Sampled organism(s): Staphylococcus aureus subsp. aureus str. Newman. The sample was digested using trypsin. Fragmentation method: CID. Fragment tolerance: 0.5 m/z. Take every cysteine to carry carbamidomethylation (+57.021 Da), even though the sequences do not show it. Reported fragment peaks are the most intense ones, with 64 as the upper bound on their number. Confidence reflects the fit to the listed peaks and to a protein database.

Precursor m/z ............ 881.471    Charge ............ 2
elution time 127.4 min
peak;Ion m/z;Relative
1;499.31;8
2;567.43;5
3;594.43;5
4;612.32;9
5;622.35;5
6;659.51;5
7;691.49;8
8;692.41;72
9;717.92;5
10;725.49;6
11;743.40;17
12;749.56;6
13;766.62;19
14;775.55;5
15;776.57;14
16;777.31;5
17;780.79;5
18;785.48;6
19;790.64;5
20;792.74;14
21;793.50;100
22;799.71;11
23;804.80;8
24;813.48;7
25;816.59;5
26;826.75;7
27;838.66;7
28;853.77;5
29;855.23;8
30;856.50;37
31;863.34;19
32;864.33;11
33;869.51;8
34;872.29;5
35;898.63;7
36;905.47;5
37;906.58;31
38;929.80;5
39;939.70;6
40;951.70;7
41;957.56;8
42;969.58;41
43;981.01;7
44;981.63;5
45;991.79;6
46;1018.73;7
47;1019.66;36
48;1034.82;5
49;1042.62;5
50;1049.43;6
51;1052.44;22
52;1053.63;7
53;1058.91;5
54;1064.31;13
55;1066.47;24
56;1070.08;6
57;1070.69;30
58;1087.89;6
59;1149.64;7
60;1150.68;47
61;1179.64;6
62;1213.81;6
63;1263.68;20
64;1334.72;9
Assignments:
692.41  y5
793.50  y6
906.58  y7
1019.66  y8
1150.68  y9
1263.68  y10
1334.72  y11
499.31  b6
612.32  b7
743.40  b8
856.50  b9
969.58  b10
1070.69  b11
594.43  b7-H2O
1149.64  b12-H2O
1042.62  a11
Putative peptide: ALGADAIMLITPYYNK[+8.0142] - 99%
Modified residues: a heavy SILAC label on K16
Formula: C75[13C]6H128N16[15N]2O23S
Bond coverage: 7 of 15
Protein match: 4-hydroxy-tetrahydrodipicolinate synthase (dapA, A6QGU6)